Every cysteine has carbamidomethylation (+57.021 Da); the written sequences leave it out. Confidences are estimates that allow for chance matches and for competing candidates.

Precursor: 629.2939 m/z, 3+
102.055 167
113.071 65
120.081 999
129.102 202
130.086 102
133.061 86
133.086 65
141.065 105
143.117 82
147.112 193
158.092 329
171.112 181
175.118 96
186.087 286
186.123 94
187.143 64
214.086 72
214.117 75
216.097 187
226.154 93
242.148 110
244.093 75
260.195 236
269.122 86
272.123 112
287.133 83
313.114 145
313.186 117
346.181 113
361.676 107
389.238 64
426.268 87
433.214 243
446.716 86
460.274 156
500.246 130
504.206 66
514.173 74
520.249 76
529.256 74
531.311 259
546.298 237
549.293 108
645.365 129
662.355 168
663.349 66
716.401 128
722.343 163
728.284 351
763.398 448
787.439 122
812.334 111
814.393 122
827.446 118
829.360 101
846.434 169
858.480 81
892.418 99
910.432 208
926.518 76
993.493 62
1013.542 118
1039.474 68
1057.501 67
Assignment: NATNVEEAFM[Oxidation]TMAAEIK
Match probability: 99%
PTMs: oxidation on M10
Monoisotopic mass: 1884.8598 Da
Observed mass: 1884.860 Da
Residues whose order the peaks leave open: N1-A2, N4-V5, E6-A8
Assignments: y1 +K = 147.112, y2 +I = 260.195, y3 +E = 389.238, y4 +A = 460.274, y5 +A = 531.311, y6 +M = 662.355, y7 +T = 763.398, y8 +M[Oxidation] = 910.432, y9 +F = 1057.501, y9++ = 529.256, b2 +NA = 186.087, b3 +T = 287.133, b5 +NV = 500.246, b8 +EEA = 829.360, y1-H2O = 129.102, y1-NH3 = 130.086, y8-CH4SO = 846.434, y8-H2O = 892.418, y8-H2O++ = 446.716, y9-H2O++ = 520.249, b3-H2O = 269.122, b8-NH3 = 812.334, a2 = 158.092, internal NV-CO = 186.123, internal NV = 214.117, internal TN = 216.097, internal AAE = 272.123, imm E = 102.055, imm F = 120.081
Another precursor seems to contribute: VAAAIADSDIVAAAVLSGNR (3+, m/z 628.68): b2 = 171.112, y1 = 175.118, b3 = 242.148, b4 = 313.186, y3 = 346.181, b5 = 426.268, y4 = 433.214, y5 = 546.298, y6 = 645.365, y7 = 716.401, y8 = 787.439, b9 = 814.393, y9 = 858.480

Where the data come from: The sample was prepared from Marchantia polymorpha. Sample conditions: run type: fraction series; material: thallus with rhizoids; pooled conditions: Tak-1, Tak-2, Mpfer-1, Mpmri-1; extract: strong cation exchange fractionation; fraction: SCX fraction 6. Enzyme: trypsin. Recorded with HCD fragmentation (instrument: Q Exactive Plus).